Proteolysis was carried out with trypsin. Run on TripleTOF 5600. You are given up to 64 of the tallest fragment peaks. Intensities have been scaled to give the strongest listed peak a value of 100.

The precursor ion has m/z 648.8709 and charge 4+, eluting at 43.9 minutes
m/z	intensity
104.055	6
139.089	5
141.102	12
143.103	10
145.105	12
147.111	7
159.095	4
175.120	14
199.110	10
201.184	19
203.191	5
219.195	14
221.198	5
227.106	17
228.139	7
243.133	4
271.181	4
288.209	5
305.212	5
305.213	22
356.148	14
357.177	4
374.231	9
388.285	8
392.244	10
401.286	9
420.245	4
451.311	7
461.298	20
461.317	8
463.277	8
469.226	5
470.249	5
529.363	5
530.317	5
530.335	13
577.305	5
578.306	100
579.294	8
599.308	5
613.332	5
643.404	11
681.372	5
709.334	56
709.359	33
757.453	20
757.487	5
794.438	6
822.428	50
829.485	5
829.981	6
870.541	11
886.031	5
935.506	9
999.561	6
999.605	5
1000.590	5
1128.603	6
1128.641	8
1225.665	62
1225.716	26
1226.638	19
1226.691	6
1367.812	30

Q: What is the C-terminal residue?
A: R = arginine.

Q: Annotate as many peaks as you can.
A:
104.055,imm. M
175.120,y1
243.133,internal-EL
271.181,y2-NH3
305.212,whole tag
357.177,internal-ELN
392.244,b1
401.286,y3
463.277,b2
469.226,internal-PEEL
530.335,y4
578.306,b3
613.332,y10²⁺
643.404,y5
709.359,b4
757.453,y6
794.438,a5
822.428,b5
829.485,y11²⁺
829.981,y11²⁺ isotope
870.541,y7
886.031,y12²⁺
935.506,b6
1128.641,y9
1225.665,y10
1367.812,b7

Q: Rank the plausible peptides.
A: [iTRAQ8plex]-SADMLLK[iTRAQ8plex]PEELNLELIR
How sure: 0.99

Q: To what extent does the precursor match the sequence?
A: The m/z should be 648.8777 in theory, so the error is -10.5 ppm.

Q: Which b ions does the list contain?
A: b1, b2, b3, b4, b5, b6 and b7.

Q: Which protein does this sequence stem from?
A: fructokinase (Ahy_B08g094306, A0A444Y8R8), residues 121 to 137; it is shared, with other genes numbering 2.

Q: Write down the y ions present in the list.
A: y1, y3, y4, y5, y6, y7, y9, y10, y11 and y12.